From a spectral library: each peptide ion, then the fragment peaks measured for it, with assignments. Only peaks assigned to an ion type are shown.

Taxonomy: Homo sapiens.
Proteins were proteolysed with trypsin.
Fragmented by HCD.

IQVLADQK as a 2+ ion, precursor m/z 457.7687
673.387 1000 <y6>, 242.150 562 <b2>, 574.319 395 <y5>, 275.171 241 <y2>, 461.235 230 <y4>,
784.419 226 <y7-NH3>, 258.144 201 <y2-NH3>, 225.123 188 <b2-NH3>, 801.444 147 <y7>, 390.198 139 <y3>,
341.218 126 <b3>, 257.161 106 <y2-H2O>, 392.220 104 <y7-H2O(2+)>, 129.102 66 <y1-H2O>, 147.113 52 <y1>,
300.154 46 <internal LAD>, 213.159 43 <internal VL>, 324.191 42 <b3-NH3>, 399.222 40 <internal VLAD>, 185.165 34 <internal VL-CO>,
244.093 34 <internal DQ>, 783.428 30 <y7-H2O>, 656.357 27 <y6-NH3>, 130.086 27 <y1-NH3>, 185.128 26 <internal LA>,
428.212 16 <internal LADQ>, 228.133 15 <internal QV>, 200.139 15 <internal QV-CO>, 284.196 15 <internal VLA>, 214.154 15 <a2>,
315.129 14 <internal ADQ>, 287.662 12 <y5(2+)>, 622.360 10 <b6-H2O>
Posterior probability: 99%

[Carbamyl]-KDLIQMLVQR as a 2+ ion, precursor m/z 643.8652
774.427 1000 <y6>, 383.192 470 <b3-NH3>, 887.510 463 <y7>, 646.369 430 <y5>, 270.108 410 <b2-NH3>,
175.119 297 <y1>, 515.330 260 <y4>, 400.219 254 <b3>, 402.244 240 <y3>, 303.177 232 <y2>,
1000.596 221 <y8>, 144.113 136 <a1>, 757.408 131 <y6-NH3>, 287.134 117 <b2>, 1115.612 108 <y9>,
199.180 93 <internal LI-CO>, 104.053 89 <imm(M)>, 286.150 85 <y2-NH3>, 101.071 83 <imm(Q)>, 242.150 81 <internal IQ>,
227.175 45 <internal LI>, 201.123 40 <internal DL-CO>, 373.187 33 <internal IQM>, 158.092 31 <y1-NH3>, 229.118 26 <internal DL>,
342.204 26 <internal DLI>, 385.214 25 <y3-NH3>, 228.135 25 <internal VQ>
Posterior probability: 99%

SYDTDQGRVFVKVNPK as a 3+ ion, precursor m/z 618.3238
801.934 1000 <y14(2+)>, 223.108 902 <a2>, 744.421 288 <y13(2+)>, 636.383 172 <y11(2+)>, 792.928 136 <y14-H2O(2+)>,
251.103 124 <b2>, 693.895 107 <y12(2+)>, 244.165 106 <y2>, 136.076 98 <imm(Y)>, 129.102 85 <y1-H2O>,
366.129 64 <b3>, 883.471 60 <y15(2+)>, 358.208 56 <y3>, 589.313 56 <y15(3+)>, 572.357 46 <y10(2+)>,
612.318 38 <precursor-H2O(3+)>, 279.097 38 <internal YD>, 147.113 32 <y1>, 585.375 32 <y5>, 735.410 27 <y13-H2O(2+)>,
226.155 26 <y2-H2O>, 612.644 24 <precursor-NH3(3+)>, 120.082 21 <imm(F)>, 457.274 21 <y4>, 217.081 19 <internal DT>,
496.614 18 <y13(3+)>, 341.180 18 <y3-NH3>, 534.961 14 <y14(3+)>, 130.087 10 <y1-NH3>
Posterior probability: 99%

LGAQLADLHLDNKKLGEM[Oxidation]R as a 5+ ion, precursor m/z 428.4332
552.623 1000 <y14(3+)>, 370.208 639 <b4>, 528.944 621 <y13(3+)>, 101.071 516 <imm(Q)>, 621.304 480 <y5>,
452.907 430 <y11(3+)>, 171.113 416 <b2>, 610.329 412 <y10(2+)>, 490.603 376 <y12(3+)>, 557.304 352 <y5-CH4SO>,
590.318 322 <y15(3+)>, 331.183 314 <y8(3+)>, 678.858 279 <y11(2+)>, 508.214 276 <y4>, 242.150 260 <b3>,
257.124 234 <internal GAQ>, 110.072 217 <imm(H)>, 646.857 217 <y11-CH4SO(2+)>, 366.178 204 <internal DLH>, 578.328 192 <y10-CH4SO(2+)>,
143.118 192 <a2>, 375.203 187 <y6(2+)>, 496.274 186 <y8(2+)>, 444.218 164 <y4-CH4SO>, 483.295 162 <b5>,
175.120 142 <y1>, 322.153 126 <y2>, 749.397 118 <y6>, 258.156 115 <y2-CH4SO>, 479.260 114 <internal DLHL>,
343.206 109 <y6-CH4SO(2+)>, 464.275 99 <y8-CH4SO(2+)>, 342.214 93 <a4>, 439.251 82 <y7(2+)>, 214.155 72 <a3>,
466.269 68 <b5-NH3>, 353.185 67 <b4-NH3>, 364.234 41 <internal LHL>, 300.156 40 <internal LAD>, 828.432 40 <y14(2+)>
Posterior probability: 99%